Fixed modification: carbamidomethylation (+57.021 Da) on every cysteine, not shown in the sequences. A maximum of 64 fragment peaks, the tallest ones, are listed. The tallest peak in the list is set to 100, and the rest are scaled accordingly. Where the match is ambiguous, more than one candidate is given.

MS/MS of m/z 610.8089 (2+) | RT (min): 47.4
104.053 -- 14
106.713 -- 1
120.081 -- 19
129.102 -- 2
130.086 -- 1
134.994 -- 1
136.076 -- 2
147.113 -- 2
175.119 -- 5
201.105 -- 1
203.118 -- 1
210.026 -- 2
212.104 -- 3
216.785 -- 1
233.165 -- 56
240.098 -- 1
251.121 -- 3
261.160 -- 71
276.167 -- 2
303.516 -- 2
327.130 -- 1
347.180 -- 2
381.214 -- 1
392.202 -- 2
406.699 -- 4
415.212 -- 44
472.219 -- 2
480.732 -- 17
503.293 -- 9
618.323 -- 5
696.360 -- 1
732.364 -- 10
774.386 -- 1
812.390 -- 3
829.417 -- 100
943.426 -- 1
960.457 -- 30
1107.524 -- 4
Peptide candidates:
1. LFMPNDNLTR [confident, 99%]
Chemical formula: C53H85N15O16S
Calculated monoisotopic mass: 1219.6019 Da
Error: +1.1 ppm
Share of listed intensity explained: 94%
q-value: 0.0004
From protein: S-layer homology domain-containing protein (KB449_35480, A0ABT6TTT8)
Position in protein: 1154-1163
Observed mass: 1219.603 Da
Stretches of unproven order: N7-L8
Explained peaks:
ion	m/z
immonium M	104.053
immonium F	120.081
y1	175.119
internal-PN	212.104
a2	233.165
b2	261.160
y2	276.167
internal-PND	327.130
b3	392.202
y7-NH3++	406.699
y7++	415.212
y8-NH3++	472.219
y8++	480.732
y4	503.293
y5	618.323
y6	732.364
y7-NH3	812.390
y7	829.417
y8-NH3	943.426
y8	960.457
y9	1107.524

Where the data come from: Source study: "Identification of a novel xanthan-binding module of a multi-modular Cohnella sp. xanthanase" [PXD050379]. Organism of origin: Cohnella sp. Sample details: strain: 56 VKM B-36720; genome: JAZDQE000000000; material: culture supernatant (secretome); extract: in-gel tryptic digest. Proteins were subjected to digestion with trypsin. Instrument used: Q Exactive HF. Fragmentation used: HCD.